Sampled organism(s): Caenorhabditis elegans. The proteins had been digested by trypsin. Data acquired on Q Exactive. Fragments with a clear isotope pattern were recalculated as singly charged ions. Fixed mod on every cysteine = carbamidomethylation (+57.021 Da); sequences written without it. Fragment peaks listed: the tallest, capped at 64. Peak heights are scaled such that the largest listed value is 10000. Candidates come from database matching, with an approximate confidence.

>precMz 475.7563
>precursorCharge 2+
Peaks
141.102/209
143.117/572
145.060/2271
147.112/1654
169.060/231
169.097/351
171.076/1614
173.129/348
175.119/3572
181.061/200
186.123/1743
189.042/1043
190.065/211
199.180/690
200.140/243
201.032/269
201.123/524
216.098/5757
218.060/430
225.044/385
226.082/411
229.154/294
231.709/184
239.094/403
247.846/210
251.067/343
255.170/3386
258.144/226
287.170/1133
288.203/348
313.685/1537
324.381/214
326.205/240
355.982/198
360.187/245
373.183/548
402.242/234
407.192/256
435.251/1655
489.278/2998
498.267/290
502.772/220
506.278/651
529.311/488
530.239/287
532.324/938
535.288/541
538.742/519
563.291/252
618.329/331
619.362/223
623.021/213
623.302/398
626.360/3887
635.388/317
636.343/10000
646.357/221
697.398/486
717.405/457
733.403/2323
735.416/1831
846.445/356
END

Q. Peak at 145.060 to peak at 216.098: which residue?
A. The separation is 71.038, consistent with alanine (A) at residue mass 71.037.

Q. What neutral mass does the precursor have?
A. Mass (neutral) 949.498 Da, computed as (m/z − 1.00728) × 2.

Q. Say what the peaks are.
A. b2 at 145.060; y1 at 175.119; b3 at 216.098; y2 at 288.203; y3 at 402.242; y4 at 489.278; y5-H2O at 618.329; y5 at 636.343; y6-H2O at 717.405; y6 at 735.416; y8-NH3 at 846.445

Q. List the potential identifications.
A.
  SGAVFSNLR (secure)

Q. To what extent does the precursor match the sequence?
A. Using the theoretical m/z of 475.7563, one obtains an error of -0.1 ppm.

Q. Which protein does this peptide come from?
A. Coronin-7 (pod-1, K8ESK9), residues 612 to 620.

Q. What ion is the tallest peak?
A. The ion observed at m/z 636.343 is y5. It represents the last 5 residues (FSNLR), charge 1+.